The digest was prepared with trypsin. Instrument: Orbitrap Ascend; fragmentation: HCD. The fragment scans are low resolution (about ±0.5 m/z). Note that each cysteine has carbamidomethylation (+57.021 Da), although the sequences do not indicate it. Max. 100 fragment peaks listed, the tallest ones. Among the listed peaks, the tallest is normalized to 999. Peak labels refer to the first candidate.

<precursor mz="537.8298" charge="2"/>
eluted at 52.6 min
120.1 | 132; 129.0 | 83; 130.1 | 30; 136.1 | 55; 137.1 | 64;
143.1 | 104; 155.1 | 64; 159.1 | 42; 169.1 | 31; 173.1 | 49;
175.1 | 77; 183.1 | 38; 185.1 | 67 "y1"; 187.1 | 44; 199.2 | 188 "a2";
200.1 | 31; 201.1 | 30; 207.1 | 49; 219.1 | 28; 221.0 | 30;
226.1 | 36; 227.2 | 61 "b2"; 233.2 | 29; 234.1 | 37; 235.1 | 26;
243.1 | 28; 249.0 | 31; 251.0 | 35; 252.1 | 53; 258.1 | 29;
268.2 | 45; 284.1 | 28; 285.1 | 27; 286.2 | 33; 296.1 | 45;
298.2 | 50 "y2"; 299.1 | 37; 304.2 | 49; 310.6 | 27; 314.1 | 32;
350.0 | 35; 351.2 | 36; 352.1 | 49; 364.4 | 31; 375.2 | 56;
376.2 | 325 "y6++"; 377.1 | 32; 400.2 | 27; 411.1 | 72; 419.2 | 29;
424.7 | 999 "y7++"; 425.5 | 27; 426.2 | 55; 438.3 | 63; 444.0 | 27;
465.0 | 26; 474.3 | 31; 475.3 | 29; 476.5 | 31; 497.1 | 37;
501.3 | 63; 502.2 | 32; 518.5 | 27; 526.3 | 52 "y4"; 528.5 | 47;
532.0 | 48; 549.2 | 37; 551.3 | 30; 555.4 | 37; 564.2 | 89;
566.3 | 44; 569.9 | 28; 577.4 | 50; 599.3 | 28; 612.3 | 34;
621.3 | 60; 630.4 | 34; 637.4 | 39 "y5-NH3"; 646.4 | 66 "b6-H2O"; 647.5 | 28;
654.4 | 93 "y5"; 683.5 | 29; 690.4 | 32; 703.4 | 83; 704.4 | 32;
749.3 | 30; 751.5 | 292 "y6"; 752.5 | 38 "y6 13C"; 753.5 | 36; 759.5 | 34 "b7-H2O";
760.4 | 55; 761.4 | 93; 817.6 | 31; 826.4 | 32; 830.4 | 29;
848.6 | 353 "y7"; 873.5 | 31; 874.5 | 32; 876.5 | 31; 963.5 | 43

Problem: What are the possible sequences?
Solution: LIPPQDILR(+10), probability 99%

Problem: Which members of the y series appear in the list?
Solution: y1, y2, y4, y5, y6 and y7.

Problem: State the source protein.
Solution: Exocyst complex component 4 (EXOC4, Q96A65), residues 694 to 702.

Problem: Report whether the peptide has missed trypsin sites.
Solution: None.